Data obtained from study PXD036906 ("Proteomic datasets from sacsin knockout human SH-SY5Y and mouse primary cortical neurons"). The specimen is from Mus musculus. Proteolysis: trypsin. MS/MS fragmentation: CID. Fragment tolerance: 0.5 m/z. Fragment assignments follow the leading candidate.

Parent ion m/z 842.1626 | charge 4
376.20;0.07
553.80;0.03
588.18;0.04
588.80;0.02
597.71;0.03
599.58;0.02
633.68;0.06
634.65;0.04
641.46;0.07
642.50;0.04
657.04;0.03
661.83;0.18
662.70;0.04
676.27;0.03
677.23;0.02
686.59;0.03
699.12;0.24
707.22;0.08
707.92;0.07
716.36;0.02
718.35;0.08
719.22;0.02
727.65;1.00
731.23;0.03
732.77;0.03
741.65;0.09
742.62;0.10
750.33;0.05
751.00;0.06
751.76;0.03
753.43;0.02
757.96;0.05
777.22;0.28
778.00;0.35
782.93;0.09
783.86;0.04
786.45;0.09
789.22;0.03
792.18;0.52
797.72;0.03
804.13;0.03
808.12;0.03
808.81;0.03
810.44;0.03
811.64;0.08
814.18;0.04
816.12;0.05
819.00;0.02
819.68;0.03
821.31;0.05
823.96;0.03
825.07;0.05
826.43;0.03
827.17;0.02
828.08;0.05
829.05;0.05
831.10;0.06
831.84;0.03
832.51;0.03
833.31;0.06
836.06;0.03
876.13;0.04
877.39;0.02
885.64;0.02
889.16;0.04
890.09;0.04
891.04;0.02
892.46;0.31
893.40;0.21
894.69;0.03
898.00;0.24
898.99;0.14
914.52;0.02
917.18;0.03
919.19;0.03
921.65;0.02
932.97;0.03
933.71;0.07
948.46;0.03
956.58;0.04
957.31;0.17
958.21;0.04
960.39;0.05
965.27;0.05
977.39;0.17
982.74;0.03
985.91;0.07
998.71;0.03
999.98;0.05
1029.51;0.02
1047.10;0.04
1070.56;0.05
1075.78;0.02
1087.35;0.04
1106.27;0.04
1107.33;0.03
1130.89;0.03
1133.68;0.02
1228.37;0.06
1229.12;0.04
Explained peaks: 376.20: y1 | 699.12: y9++ | 727.65: y10++ | 792.18: y11++ | 898.00: y13++ | 786.45: b11++ | 892.46: b13++ | 957.31: b14++ | 977.39: b6 or y15++
Call: (tmt)-LEQEFTEC(cam)FSAIVEGDSFEEIYHK(tmt) 0.99
Mods: a TMT 6/10/11-plex tag on the N-terminus, carbamidomethylation on C8 and a TMT 6/10/11-plex tag on K24
Molecular formula: C146[13C]8H227N31[15N]2O49S
Theoretical neutral mass: 3364.6215 Da
Mass error: -0.1 ppm
Bond coverage: 5 of 23
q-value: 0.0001
Measured neutral mass: 3364.621 Da
Order taken from the database: L1-A11, I12-V13, D16-H23